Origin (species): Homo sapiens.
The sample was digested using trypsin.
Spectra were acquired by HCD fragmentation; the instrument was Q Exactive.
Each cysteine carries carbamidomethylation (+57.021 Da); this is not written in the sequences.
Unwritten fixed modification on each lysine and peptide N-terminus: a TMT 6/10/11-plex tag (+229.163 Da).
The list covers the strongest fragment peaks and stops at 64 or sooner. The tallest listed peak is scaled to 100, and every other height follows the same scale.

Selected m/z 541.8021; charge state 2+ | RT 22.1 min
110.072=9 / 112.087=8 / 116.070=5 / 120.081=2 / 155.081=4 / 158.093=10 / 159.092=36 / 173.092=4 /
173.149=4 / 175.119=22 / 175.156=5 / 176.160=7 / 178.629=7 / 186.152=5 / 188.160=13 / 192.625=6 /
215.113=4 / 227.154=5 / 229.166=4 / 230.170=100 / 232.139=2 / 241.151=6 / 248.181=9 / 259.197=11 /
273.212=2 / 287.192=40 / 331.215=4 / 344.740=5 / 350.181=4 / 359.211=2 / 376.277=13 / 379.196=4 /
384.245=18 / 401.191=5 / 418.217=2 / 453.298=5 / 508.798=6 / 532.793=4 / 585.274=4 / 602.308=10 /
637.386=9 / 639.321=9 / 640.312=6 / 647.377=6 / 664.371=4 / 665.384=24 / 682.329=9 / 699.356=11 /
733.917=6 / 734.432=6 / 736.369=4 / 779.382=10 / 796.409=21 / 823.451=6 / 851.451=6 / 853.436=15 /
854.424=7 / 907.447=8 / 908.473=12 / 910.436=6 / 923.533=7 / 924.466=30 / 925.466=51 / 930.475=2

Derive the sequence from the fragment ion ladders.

Precursor at m/z 541.8021 and 2+, hence neutral mass 1081.590 Da.

The y-ion series, read from the C-terminus, with a start of 19.018 (water plus a proton):
y1 175.119: +156.101 = R
y2 232.139: +57.020 = G
y3 418.217: +186.078 = W
y5 602.308: +184.091 = a gap that could be P + S
y6 699.356: +97.048 = P
y7 796.409: +97.053 = P
From the last y ion to the whole peptide (MH+): 286.19 = G with the terminal +229.16

b series read N-terminus first; origin at a proton (1.007):
b1 287.192: +286.185 = G with the terminal +229.16
b2 384.245: +97.053 = P
b ion 665.384: +281.139 = a gap, left open
b ion 851.451: +186.067 = W
b ion 908.473: +57.022 = G
End of the b ladder to MH+ - H2O: 156.11 = R

From these steps alone: GPP[184.091]WGR.

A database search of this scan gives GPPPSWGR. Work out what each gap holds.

PS accounts for the 184.091 gap (calc. 184.085).
The peptide's calculated mass is 1081.587 Da.

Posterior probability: 99%
Peak annotations:
| m/z | ion |
|---|---|
| 230.170 | intact tag |
| 287.192 | b1 |
| 159.092 | Imm-W |
| 665.384 | b5 |
| 175.119 | y1 |
| 796.409 | y7 |
| 384.245 | b2 |
| 908.473 | b7 |
| 259.197 | a1 |
| 699.356 | y6 |
| 779.382 | y7-NH3 |
| 602.308 | y5 |
| 158.093 | y1-NH3 |
| 637.386 | a5 |
| 682.329 | y6-NH3 |
| 112.087 | Imm-R-NH3 |
| 647.377 | b5-H2O |
| 851.451 | b6 |
| 453.298 | a3 |
| 401.191 | y3-NH3 |
| 532.793 | precursor-H2O²⁺ |
| 215.113 | y2-NH3 |
| 379.196 | internal-PPPS |
| 350.181 | y6²⁺ |
| 585.274 | y5-NH3 |
| 418.217 | y3 |
| 232.139 | y2 |